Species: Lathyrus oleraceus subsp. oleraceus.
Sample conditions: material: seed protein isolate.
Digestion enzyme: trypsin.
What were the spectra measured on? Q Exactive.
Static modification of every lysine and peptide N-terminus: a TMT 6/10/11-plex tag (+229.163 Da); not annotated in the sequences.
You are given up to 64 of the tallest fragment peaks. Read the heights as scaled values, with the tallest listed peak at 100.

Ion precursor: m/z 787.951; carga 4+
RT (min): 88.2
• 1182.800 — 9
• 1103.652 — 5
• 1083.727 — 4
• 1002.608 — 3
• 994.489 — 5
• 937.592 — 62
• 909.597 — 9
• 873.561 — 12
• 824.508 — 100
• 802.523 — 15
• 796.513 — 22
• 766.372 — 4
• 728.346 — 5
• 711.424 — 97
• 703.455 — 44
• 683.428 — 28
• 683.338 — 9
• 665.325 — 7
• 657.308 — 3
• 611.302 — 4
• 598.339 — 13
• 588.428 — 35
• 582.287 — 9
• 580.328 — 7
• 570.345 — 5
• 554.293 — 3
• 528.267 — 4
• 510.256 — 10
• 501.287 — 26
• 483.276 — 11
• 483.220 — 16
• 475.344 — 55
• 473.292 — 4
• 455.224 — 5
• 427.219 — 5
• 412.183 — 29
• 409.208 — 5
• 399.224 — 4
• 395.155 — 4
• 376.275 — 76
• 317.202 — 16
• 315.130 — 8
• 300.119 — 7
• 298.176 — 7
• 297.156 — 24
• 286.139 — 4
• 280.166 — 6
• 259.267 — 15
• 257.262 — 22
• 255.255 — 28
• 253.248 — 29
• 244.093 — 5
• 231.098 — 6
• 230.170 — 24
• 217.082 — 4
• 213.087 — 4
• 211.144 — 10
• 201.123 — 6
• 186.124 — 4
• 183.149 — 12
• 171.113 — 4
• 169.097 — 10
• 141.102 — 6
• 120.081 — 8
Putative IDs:
* SPSPLLLPAQDAVTPLSETEAVDLVK (prob. 0.99)
Molecular formula: C136[13C]8H240N30[15N]2O45
Monoisotopic mass: 3147.7684 Da
Neutral mass: 3147.775 Da
Explained peaks:
| m/z | ion |
|---|---|
| 141.102 | int(PA-CO) |
| 169.097 | int(PA) |
| 171.113 | int(AV) |
| 183.149 | int(PL-CO) |
| 201.123 | int(VT) |
| 211.144 | int(PL) |
| 213.087 | int(ET-H2O) |
| 217.082 | int(SE) |
| 230.170 | whole tag |
| 231.098 | int(ET) |
| 244.093 | int(QD) |
| 280.166 | int(SPL-H2O) |
| 286.139 | int(DAV) |
| 297.156 | int(PAQ) |
| 298.176 | int(SPL) |
| 315.130 | int(AQD) |
| 317.202 | b1 |
| 376.275 | y1 |
| 399.224 | int(TPLS) |
| 412.183 | int(PAQD) |
| 427.219 | int(PLSE) |
| 473.292 | a3 |
| 475.344 | y2 |
| 483.220 | int(PAQDA) |
| 483.276 | b3-H2O |
| 501.287 | b3 |
| 528.267 | int(PLSET) |
| 570.345 | a4 |
| 580.328 | b4-H2O |
| 582.287 | int(PAQDAV) |
| 588.428 | y3 |
| 598.339 | b4 |
| 657.308 | int(PLSETE) |
| 683.428 | a5 |
| 703.455 | y4 |
| 711.424 | b5 |
| 796.513 | a6 |
| 802.523 | y5 |
| 824.508 | b6 |
| 873.561 | y6 |
| 909.597 | a7 |
| 937.592 | b7 |
| 1002.608 | y7 |
| 1103.652 | y8 |